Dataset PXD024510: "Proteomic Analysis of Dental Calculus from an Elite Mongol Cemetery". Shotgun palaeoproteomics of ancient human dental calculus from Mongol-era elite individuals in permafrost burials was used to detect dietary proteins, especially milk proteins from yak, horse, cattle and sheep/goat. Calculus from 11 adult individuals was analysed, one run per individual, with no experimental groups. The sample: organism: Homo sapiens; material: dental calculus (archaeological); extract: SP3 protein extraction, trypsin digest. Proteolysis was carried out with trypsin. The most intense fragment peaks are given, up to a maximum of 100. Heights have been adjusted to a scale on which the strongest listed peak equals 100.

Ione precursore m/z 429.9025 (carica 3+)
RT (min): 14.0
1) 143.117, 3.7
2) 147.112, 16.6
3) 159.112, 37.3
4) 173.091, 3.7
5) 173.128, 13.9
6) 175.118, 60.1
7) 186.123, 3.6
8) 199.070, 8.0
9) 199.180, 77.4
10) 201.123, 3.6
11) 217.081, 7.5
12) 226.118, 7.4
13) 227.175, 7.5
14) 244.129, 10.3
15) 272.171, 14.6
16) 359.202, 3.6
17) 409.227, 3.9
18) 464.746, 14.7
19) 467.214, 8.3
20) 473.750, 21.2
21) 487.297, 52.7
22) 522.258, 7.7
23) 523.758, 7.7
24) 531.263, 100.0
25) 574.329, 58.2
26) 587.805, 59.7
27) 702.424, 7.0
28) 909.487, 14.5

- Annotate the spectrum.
  - 147.112: y1
- 487.297: y4
- 574.329: y5
- 702.424: y6
- 409.227: y7++
- 473.750: y8++
- 531.263: y9++
- 587.805: y10++
- 227.175: b2
- 464.746: y8-H2O++
- 522.258: y9-H2O++
- 199.180: a2
- 244.129: N[+0.9840]K internal

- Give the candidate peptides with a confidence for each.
  LLDEN[+0.9840]KSPSRK 0.98

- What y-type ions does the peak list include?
  y1, y4, y5, y6, y7, y8, y9 and y10.

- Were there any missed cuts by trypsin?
  2 altogether: after K6 and R10.

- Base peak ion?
  It is y9++ at m/z 531.263: the last 9 residues (DENKSPSRK), charge 2+.

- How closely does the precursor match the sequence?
  That is an error of +2.0 ppm, since the calculated m/z is 429.9016.